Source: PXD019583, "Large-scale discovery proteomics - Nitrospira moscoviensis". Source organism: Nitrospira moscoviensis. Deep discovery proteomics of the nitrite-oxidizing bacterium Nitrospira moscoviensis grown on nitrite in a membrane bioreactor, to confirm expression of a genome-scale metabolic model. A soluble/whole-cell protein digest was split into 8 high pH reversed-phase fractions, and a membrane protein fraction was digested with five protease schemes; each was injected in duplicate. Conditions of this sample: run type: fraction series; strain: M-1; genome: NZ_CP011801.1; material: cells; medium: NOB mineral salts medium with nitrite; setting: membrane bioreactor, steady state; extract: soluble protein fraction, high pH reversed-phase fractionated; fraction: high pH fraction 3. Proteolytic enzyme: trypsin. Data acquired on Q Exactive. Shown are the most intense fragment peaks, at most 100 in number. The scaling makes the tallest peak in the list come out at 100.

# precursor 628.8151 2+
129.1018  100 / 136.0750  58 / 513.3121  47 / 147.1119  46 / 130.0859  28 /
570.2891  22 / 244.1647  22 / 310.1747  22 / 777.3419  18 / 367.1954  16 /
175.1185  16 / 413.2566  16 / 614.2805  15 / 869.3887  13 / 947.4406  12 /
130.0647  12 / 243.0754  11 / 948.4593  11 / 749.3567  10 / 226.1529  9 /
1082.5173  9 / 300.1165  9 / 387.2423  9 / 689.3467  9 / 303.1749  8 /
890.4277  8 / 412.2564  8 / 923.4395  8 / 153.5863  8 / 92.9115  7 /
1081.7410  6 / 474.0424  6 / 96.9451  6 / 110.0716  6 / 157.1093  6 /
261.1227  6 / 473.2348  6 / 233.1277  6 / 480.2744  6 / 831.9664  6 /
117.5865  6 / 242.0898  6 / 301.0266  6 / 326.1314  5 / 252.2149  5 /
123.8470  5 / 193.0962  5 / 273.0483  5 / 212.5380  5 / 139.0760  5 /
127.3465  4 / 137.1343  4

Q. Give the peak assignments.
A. y1 +K (147.1119), y2 +Y (310.1747), y3 +G (367.1954), y4 +L (480.2744), b5 (614.2805), b6 +Y (777.3419), b7 +L (890.4277), b8 +G (947.4406), y1-H2O (129.1018), y1-NH3 (130.0859), y9-H2O (1082.5173), immonium Y (136.0750)

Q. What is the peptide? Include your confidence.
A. REEAQYLGYK [very strong]

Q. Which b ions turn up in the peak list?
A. b5, b6, b7 and b8.

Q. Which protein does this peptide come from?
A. Metal-dependent carboxypeptidase (NITMOv2_0918, A0A0K2G9S9), residues 150 to 159.